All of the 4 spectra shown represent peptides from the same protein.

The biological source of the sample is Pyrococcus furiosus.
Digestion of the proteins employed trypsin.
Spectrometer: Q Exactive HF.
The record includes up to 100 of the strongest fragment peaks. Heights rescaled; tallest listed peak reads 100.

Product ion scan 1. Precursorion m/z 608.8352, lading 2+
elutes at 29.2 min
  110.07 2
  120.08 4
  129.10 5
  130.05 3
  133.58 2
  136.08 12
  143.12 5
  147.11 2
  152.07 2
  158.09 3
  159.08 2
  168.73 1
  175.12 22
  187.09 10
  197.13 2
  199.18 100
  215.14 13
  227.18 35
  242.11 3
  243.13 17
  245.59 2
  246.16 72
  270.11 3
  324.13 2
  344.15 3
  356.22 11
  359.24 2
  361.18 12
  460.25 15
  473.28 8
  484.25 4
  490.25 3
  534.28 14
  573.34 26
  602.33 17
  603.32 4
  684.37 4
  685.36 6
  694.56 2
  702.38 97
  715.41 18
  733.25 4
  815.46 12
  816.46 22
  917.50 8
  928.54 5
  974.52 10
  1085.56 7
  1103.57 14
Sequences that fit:
1) IEGTTLENLAR - secure, 99%
Interpreted peaks: {"y1-NH3": 158.09, "y1": 175.12, "a2": 215.14, "b2": 243.13, "y2": 246.16, "y3": 359.24, "y4": 473.28, "y5": 602.33, "y6": 715.41, "y7": 816.46, "y8": 917.50, "y9": 974.52, "y10-H2O": 1085.56, "y10": 1103.57}

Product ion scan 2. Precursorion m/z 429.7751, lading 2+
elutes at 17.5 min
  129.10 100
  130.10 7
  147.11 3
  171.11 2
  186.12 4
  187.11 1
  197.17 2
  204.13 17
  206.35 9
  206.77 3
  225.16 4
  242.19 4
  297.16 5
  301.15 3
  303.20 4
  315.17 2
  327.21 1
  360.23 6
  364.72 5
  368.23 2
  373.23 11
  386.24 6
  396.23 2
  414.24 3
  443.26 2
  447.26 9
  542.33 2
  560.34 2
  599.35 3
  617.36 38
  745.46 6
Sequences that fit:
1) LKGLSGVGK - secure, 99%
Interpreted peaks: {"y1-H2O": 129.10, "y1": 147.11, "int GL": 171.11, "y2-H2O": 186.12, "y2-NH3": 187.11, "y2": 204.13, "b2-NH3": 225.16, "b2": 242.19, "int SGVG": 301.15, "y3": 303.20, "int GLSG": 315.17, "y4": 360.23, "y8-NH3^2": 364.72, "y8^2": 373.23, "int KGLS": 386.24, "y5": 447.26, "y6-H2O": 542.33, "y6": 560.34, "y7-H2O": 599.35, "y7": 617.36, "y8": 745.46}

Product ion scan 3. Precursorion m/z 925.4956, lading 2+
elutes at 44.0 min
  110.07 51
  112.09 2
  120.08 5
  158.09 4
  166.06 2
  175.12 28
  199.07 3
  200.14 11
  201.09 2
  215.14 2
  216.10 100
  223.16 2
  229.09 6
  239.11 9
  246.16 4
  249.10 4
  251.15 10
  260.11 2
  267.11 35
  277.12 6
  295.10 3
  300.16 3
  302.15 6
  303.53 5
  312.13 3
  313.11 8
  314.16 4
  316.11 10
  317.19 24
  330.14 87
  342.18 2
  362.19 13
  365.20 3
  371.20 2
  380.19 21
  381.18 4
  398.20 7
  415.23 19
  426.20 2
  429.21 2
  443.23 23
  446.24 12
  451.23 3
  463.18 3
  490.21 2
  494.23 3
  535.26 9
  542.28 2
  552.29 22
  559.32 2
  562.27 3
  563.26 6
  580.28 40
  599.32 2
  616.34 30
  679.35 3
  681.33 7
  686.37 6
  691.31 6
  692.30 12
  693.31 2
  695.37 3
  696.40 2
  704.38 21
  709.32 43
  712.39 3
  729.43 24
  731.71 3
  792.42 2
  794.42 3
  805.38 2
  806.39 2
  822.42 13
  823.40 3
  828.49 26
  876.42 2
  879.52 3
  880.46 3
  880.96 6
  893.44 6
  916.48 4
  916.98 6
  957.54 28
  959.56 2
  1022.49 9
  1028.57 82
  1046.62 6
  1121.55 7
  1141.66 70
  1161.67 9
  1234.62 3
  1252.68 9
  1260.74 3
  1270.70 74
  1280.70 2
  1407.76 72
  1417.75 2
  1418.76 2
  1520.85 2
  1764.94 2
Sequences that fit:
1) TNNIHEIAEVLGIEAAR - secure, 99%
Interpreted peaks: {"imm(H)": 110.07, "imm(R-NH3)": 112.09, "y1-NH3": 158.09, "y1": 175.12, "b2-NH3": 199.07, "int AE": 201.09, "b2": 216.10, "int IH-CO": 223.16, "int NN": 229.09, "int HE-CO": 239.11, "y2": 246.16, "int HE-H2O": 249.10, "int IH": 251.15, "int HE": 267.11, "a3": 302.15, "b3-H2O": 312.13, "b3-NH3": 313.11, "y3": 317.19, "b3": 330.14, "int NNI": 342.18, "int IHE": 380.19, "a4": 415.23, "b4-NH3": 426.20, "y4-NH3": 429.21, "b4": 443.23, "y4": 446.24, "int HEIA": 451.23, "int NIHE": 494.23, "a5": 552.29, "y5": 559.32, "b5-H2O": 562.27, "b5-NH3": 563.26, "b5": 580.28, "y6-NH3": 599.32, "y6": 616.34, "a6": 681.33, "b6-H2O": 691.31, "b6-NH3": 692.30, "y13-H2O^2": 695.37, "y13^2": 704.38, "b6": 709.32, "y7-NH3": 712.39, "y7": 729.43, "a7": 794.42, "b7-NH3": 805.38, "b7": 822.42, "y8": 828.49, "b8-NH3": 876.42, "b8": 893.44, "parent-H2O^2": 916.48, "parent-NH3^2": 916.98, "y9": 957.54, "b9": 1022.49, "y10": 1028.57, "b10": 1121.55, "y11": 1141.66, "y12-H2O": 1252.68, "y12": 1270.70, "y13": 1407.76, "y14": 1520.85}

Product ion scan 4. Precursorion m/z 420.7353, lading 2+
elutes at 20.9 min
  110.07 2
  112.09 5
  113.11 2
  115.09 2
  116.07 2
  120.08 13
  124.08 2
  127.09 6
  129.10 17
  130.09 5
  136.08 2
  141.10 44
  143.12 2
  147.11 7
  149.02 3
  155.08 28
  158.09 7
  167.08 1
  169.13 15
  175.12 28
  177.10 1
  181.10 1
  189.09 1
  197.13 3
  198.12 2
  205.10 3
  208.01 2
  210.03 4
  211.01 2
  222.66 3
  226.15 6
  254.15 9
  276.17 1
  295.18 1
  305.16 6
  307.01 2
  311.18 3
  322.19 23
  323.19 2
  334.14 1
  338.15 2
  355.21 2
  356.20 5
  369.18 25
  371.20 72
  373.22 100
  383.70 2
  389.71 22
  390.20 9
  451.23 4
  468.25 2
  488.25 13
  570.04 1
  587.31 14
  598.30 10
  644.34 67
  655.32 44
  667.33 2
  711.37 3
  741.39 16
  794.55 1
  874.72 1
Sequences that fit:
1) VPGVDPTR - secure, 99%
Interpreted peaks: {"imm(R-NH3)": 112.09, "int PG-CO": 127.09, "int PG": 155.08, "y1-NH3": 158.09, "y1": 175.12, "b2": 197.13, "b3": 254.15, "y2": 276.17, "y3-H2O": 355.21, "y3-NH3": 356.20, "int PGVD": 369.18, "y7^2": 371.20, "y3": 373.22, "b5": 468.25, "y4": 488.25, "y5": 587.31, "y6": 644.34, "y7": 741.39}

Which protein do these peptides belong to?
DNA-directed RNA polymerase subunit Rpo1C (rpo1C, Q8U0M5).

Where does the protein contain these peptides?
IEGTTLENLAR (140-150), LKGLSGVGK (225-233), VPGVDPTR (258-265), TNNIHEIAEVLGIEAAR (268-284).

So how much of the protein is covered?
Out of 397 residues, 45; that is 11%.